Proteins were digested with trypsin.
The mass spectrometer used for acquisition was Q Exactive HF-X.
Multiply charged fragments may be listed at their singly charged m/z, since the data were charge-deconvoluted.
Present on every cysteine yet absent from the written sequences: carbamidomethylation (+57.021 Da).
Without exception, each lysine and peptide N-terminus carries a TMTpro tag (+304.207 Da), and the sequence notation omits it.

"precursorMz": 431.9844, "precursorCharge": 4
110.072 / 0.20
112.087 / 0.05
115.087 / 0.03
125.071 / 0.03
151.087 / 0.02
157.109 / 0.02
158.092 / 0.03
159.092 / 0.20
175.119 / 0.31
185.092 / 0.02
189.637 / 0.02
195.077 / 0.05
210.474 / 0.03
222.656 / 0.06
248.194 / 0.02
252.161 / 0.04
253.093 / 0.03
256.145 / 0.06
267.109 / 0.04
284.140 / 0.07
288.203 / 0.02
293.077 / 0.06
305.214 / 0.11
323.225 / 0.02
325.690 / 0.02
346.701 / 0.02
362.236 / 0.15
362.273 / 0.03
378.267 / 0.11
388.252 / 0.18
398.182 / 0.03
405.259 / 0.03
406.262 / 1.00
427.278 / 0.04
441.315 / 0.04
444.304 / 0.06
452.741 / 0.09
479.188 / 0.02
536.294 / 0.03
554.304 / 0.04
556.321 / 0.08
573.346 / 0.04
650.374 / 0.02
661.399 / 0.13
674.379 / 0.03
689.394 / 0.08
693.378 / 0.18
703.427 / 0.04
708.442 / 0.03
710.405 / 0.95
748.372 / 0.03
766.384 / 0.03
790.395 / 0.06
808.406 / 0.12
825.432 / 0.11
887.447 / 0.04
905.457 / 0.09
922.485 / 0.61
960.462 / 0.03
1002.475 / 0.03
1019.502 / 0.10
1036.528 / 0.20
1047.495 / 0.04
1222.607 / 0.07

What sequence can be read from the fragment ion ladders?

The precursor sits at m/z 431.9844 with charge 4+, so the neutral mass is 1723.908 Da.

We read the y series from the C-terminus, starting from water plus a proton (19.018):
y1 175.119: +156.101 = R
y3 444.304: +269.185 = a gap that may be L/I + R (this step gives no order)
y4 573.346: +129.042 = E
y5 710.405: +137.059 = H
y6 825.432: +115.027 = D
y7 922.485: +97.053 = P
y8 1036.528: +114.043 = N
y9 1222.607: +186.079 = W
Subtract the last y ion from the whole peptide (MH+): 502.31 = a gap that may be P + T, after taking off the terminal +304.21 (this step gives no order)

b ladder, read from the N-terminal end, beginning with a proton (1.007):
b1 406.262: +405.255 = T with the terminal +304.21
b3 689.394: +283.132 = a gap that may be P + W (this step gives no order)

Joining the ladders at b 406.262 and y 1222.607: 97.05 = P

What the steps support is TPWNPDHE<269.185>R; they leave the rest open.

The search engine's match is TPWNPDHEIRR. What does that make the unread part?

269.185 Da is IR, whose residues add up to 269.185.
The whole peptide comes to 1723.908 Da, against 1723.908 measured.

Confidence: high
Annotation:
Imm-H	110.072
Imm-R-NH3	112.087
y1-H2O	157.109
y1-NH3	158.092
Imm-W	159.092
y1	175.119
y3(2+)	222.656
internal DH	253.093
internal PW-CO	256.145
internal HE	267.109
internal PW	284.140
cleaved tag	305.214
y5-H2O(2+)	346.701
a1	378.267
internal PWN	398.182
b1	406.262
y3-NH3	427.278
y3	444.304
y7-H2O(2+)	452.741
internal PDHE	479.188
internal HEIR	536.294
y4-NH3	556.321
y4	573.346
a3	661.399
b3	689.394
y5-NH3	693.378
y5	710.405
internal PDHEIR	748.372
y6-NH3	808.406
y6	825.432
y7-NH3	905.457
y7	922.485
y8-NH3	1019.502
y8	1036.528
y9	1222.607